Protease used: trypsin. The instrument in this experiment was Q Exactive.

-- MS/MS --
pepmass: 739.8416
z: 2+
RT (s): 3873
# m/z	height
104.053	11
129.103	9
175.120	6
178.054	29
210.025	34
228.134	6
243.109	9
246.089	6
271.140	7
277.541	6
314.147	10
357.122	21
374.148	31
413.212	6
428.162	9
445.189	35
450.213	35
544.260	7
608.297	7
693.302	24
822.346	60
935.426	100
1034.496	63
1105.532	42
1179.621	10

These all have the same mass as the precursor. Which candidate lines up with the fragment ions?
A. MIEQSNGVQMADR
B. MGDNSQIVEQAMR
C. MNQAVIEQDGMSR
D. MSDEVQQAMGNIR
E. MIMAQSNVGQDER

C, peptide MNQAVIEQDGMSR.

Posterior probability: 0.99
Fragment assignments:
* 175.120 = y1
* 450.213 = y4
* 693.302 = y6
* 822.346 = y7
* 935.426 = y8
* 1034.496 = y9
* 1105.532 = y10
* 246.089 = b2
* 374.148 = b3
* 445.189 = b4
* 544.260 = b5
* 608.297 = y11-H2O 2+
* 357.122 = b3-NH3
* 428.162 = b4-NH3
* 243.109 = internal NQ
* 314.147 = internal NQA
* 413.212 = internal NQAV
* 104.053 = immonium M